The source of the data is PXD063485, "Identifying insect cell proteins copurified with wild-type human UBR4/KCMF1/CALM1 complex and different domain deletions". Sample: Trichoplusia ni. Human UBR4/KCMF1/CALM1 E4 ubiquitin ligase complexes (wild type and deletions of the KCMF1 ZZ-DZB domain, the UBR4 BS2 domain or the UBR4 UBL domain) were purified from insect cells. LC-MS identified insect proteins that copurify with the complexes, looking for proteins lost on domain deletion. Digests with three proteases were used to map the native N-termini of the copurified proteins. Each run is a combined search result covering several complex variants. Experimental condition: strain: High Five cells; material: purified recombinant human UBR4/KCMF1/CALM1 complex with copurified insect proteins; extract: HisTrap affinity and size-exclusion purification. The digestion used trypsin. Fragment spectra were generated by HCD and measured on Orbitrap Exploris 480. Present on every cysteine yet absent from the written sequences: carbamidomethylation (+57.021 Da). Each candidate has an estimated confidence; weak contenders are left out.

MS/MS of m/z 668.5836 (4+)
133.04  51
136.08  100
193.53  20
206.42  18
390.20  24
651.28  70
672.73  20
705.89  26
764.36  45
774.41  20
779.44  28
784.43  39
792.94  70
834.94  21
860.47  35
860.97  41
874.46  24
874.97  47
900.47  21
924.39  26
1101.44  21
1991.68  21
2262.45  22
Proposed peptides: {"QQVIRAVRFNVDGTYCLTCGADK": "uncertain"}
Precursor neutral mass: 2670.305 Da
Fragment assignments: y4 (390.20); y6 +TC (651.28); y7 +L (764.36); y8 +C (924.39); b14++ (792.94); b15++ +Y (874.46); Imm-C(cam) (133.04); Imm-Y (136.08); b15++ isotope (874.97)